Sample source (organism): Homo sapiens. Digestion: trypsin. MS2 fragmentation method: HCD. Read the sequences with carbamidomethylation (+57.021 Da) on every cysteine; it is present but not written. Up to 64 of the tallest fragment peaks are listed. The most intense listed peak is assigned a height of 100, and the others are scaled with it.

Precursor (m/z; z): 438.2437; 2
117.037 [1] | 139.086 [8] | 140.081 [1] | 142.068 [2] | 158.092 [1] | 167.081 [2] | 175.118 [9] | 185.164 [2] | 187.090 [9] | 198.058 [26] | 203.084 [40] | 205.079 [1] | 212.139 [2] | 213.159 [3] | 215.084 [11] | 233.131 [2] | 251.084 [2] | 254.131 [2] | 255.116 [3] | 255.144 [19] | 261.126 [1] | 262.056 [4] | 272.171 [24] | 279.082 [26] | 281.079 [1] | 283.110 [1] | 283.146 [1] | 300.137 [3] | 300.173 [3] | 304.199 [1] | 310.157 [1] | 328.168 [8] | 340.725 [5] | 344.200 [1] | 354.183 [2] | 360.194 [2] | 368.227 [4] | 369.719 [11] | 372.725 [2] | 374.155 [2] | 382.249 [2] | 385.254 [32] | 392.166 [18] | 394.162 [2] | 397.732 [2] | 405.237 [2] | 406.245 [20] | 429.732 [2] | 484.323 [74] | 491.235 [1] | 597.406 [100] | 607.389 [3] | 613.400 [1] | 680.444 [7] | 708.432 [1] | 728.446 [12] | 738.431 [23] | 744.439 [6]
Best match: MM(ox)LVLPR, probability 0.80; M(ox)MLVLPR, probability 0.20
Measured neutral mass: 874.473 Da
Assigned peaks under the best match: 175.118 = y1, 272.171 = y2, 385.254 = y3, 484.323 = y4, 597.406 = y5, 744.439 = y6, 372.725 = y6^2+, 279.082 = b2, 392.166 = b3, 491.235 = b4, 158.092 = y1-NH3, 255.144 = y2-NH3, 368.227 = y3-NH3, 680.444 = y6-CH4SO, 340.725 = y6-CH4SO^2+, 215.084 = b2-CH4SO, 328.168 = b3-CH4SO, 374.155 = b3-H2O, 251.084 = a2, 406.245 = prec-CH4SO^2+, 429.732 = prec-NH3^2+, 185.164 = int(LV-CO), 213.159 = int(LV), 233.131 = int(M(ox)L-CO), 261.126 = int(M(ox)L), 360.194 = int(M(ox)LV)